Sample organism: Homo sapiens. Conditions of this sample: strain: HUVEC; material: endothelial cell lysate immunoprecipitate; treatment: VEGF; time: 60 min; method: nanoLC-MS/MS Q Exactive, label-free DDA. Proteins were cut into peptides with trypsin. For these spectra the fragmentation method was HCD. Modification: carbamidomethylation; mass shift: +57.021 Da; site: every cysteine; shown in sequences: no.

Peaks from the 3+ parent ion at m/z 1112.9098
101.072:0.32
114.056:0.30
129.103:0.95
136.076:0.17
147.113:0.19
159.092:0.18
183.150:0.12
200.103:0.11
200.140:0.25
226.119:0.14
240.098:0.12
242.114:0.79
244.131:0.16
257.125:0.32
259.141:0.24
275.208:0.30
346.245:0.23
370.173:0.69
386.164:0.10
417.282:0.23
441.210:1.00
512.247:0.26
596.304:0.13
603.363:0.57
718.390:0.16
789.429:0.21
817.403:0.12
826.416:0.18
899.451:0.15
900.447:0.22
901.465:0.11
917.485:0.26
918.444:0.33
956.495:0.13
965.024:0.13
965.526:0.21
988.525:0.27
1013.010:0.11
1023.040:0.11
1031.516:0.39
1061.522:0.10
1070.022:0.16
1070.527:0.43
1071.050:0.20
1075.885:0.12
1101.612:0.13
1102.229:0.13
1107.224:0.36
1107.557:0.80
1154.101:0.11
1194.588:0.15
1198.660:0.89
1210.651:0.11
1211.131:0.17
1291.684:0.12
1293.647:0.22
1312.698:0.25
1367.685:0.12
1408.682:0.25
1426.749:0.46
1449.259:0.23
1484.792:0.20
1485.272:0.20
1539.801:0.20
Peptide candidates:
1. [Acetyl]-AQQAADKYLYVDKNFINNPLAQADWAAKK	almost certain
Modifications: acetylation on the N-terminus
Chemical formula: C152H230N40O45
Calculated mass: 3335.6939 Da
Taxon: Homo sapiens
Stretches of unproven order: D6-K7, K13-F15
Peak identities: b4 at 441.210; y1-H2O at 129.103; y11 at 1198.660; prec-NH3 3+ isotope at 1107.557; b2 at 242.114; b3 at 370.173; y5 at 603.363; y13 at 1426.749; b9 at 1031.516; prec-NH3 3+ at 1107.224; b8 at 918.444; int(QQ) at 257.125; immonium Q at 101.072; b1 at 114.056; y2 at 275.208; y9 at 988.525; y8 at 917.485; b5 at 512.247; int(AK) at 200.140; b12 at 1408.682; y12 at 1312.698; y3 at 346.245; y4 at 417.282; b11 at 1293.647; y17 2+ isotope at 965.526; y7 at 789.429; y1 at 147.113; immonium W at 159.092; immonium Y at 136.076; int(DK) at 244.131; y6 at 718.390; b18 2+ at 1070.022; b10 at 1194.588; b15 2+ at 899.451; y10 at 1101.612; y17 2+ at 965.024; int(PLAQAD) at 596.304; b24 2+ at 1367.685; y22 2+ at 1291.684; b14-NH3 2+ at 817.403; int(QA) at 200.103; b17 2+ at 1013.010; b18-NH3 2+ at 1061.522